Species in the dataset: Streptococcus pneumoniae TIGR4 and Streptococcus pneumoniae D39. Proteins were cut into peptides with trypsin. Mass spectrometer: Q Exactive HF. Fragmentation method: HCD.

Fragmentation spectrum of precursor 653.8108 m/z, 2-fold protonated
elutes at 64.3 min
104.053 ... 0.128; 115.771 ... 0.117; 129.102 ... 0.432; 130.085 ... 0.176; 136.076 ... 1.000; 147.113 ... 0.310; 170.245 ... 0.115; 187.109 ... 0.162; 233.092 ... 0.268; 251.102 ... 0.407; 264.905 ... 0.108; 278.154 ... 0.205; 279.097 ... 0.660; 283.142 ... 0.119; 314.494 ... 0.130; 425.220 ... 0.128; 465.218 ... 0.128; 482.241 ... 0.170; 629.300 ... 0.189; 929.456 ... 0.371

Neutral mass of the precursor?
Mass (neutral) 1305.607 Da, computed as (m/z − 1.00728) × 2.

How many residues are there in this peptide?
It contains 11 residues.

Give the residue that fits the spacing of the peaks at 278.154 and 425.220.
The residue mass of phenylalanine (F) is 147.068, which matches the gap of 147.066.

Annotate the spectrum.
y1	147.113
y2	278.154
y3	425.220
y4	482.241
y5	629.300
y8	929.456
b2	279.097
y1-H2O	129.102
y1-NH3	130.085
y4-NH3	465.218
a2	251.102
M immonium	104.053
Y immonium	136.076

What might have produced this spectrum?
* YDVGDKFGFMK, 99%

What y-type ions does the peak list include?
y1, y2, y3, y4, y5 and y8.

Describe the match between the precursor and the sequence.
The mass error is +0.5 ppm, as the calculated m/z is 653.8105.